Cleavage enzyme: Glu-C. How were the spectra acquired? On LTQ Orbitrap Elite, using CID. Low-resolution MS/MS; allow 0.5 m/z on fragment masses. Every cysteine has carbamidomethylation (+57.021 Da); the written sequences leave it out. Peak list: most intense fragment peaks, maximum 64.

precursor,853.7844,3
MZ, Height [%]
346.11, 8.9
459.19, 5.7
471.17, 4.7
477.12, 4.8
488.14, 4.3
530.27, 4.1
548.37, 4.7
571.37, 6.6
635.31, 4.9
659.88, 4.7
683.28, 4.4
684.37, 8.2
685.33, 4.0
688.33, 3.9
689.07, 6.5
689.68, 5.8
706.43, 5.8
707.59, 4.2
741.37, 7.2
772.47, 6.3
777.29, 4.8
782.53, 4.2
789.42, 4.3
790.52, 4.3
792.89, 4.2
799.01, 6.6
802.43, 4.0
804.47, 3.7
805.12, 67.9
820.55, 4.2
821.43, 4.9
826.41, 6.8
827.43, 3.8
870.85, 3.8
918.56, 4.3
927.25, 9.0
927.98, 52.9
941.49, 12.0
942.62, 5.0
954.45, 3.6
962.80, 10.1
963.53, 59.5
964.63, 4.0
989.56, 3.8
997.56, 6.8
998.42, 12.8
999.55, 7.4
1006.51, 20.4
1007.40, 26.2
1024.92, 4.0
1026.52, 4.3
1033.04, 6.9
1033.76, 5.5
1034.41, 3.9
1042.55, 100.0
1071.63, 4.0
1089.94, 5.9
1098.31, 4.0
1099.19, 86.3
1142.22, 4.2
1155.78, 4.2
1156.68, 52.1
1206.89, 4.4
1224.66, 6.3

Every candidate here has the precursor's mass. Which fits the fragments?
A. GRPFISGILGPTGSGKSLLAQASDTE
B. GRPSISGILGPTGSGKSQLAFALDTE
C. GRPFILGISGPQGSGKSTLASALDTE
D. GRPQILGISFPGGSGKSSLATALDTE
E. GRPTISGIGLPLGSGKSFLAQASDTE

C.

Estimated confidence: confident
Fragment annotation:
346.11 → y3-H2O
459.19 → y4-H2O
477.12 → y4
571.37 → b5
635.31 → y6
684.37 → b6
685.33 → b6 M+1
741.37 → b7
805.12 → b25³⁺
820.55 → b17²⁺
927.98 → b19²⁺
941.49 → b9
942.62 → b9 M+1
963.53 → b20²⁺
998.42 → b10
999.55 → b10 M+1
1006.51 → b21²⁺
1007.40 → y10
1042.55 → b22²⁺